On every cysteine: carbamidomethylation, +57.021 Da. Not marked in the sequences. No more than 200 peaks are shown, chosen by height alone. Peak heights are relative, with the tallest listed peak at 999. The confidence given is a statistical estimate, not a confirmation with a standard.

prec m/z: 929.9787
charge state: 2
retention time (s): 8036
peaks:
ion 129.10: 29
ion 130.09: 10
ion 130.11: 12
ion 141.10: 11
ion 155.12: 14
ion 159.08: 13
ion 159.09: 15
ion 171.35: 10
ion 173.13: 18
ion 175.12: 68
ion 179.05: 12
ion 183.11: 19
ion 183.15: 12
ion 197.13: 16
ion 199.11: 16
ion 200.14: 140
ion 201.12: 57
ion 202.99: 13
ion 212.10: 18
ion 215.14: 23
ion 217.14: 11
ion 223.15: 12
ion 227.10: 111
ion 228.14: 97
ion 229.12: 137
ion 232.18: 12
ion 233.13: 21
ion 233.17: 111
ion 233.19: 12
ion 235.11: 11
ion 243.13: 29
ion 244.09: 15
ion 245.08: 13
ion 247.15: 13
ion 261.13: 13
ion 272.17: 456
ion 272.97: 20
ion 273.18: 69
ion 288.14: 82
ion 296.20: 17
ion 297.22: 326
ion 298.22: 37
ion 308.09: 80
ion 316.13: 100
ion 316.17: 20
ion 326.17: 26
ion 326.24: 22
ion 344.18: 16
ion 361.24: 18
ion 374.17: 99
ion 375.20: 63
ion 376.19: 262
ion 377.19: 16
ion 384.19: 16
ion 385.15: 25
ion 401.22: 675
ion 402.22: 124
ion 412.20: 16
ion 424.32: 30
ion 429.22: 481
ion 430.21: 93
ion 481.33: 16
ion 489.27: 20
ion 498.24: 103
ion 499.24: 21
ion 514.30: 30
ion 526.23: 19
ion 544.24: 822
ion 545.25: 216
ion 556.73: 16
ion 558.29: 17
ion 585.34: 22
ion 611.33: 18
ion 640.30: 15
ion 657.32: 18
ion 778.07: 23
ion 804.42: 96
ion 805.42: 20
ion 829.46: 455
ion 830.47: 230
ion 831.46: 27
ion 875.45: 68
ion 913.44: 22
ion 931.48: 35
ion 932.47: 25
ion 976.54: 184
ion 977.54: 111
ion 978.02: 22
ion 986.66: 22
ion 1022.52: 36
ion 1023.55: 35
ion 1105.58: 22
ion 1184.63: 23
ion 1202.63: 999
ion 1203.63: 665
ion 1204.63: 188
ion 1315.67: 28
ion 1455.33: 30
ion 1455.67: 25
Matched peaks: 175.12 -> y1, 272.17 -> y2, 401.22 -> y3, 514.30 -> y4, 585.34 -> y5, 829.46 -> y7, 976.54 -> y8, 1105.58 -> y9, 1202.63 -> y10, 316.13 -> b3, 429.22 -> b4, 544.24 -> b5, 657.32 -> b6, 384.19 -> y3-NH3, 1184.63 -> y10-H2O, 526.23 -> b5-H2O, 640.30 -> b6-NH3, 288.14 -> a3, 199.11 -> internal PE-CO, 201.12 -> internal ID-CO, 215.14 -> internal LE-CO, 227.10 -> internal PE, 229.12 -> internal ID, 243.13 -> internal LE, 316.17 -> internal PFA, 326.17 -> internal DLP, 374.17 -> internal PEF, 376.19 -> internal FID, 489.27 -> internal FIDL, 558.29 -> internal PFALE, 273.18 -> y2 isotope, 377.19 -> internal FID isotope, 402.22 -> y3 isotope, 545.25 -> b5 isotope, 830.47 -> y7 isotope, 831.46 -> y7 2nd isotope, 977.54 -> y8 isotope, 1203.63 -> y10 isotope, 1204.63 -> y10 2nd isotope
Proposed peptide: [-17.0265]-QGFIDLPEFPFALEPR
Est. probability: 0.99
Formula: C90H127N19O24; Theoretical neutral mass: 1857.9301 Da; Explained intensity: 77%; Bonds covered: 12 of 15; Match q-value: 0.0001; Neutral mass: 1857.943 Da; Order taken from the database: Q1-F3, P10-F11

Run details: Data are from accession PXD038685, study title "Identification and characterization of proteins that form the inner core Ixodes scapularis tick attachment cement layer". The study's record names Ixodes scapularis and Oryctolagus cuniculus. Experimental condition: extract: urea protein extract, trypsin digest. Proteins were cut into peptides with trypsin. Data acquired on Q Exactive HF.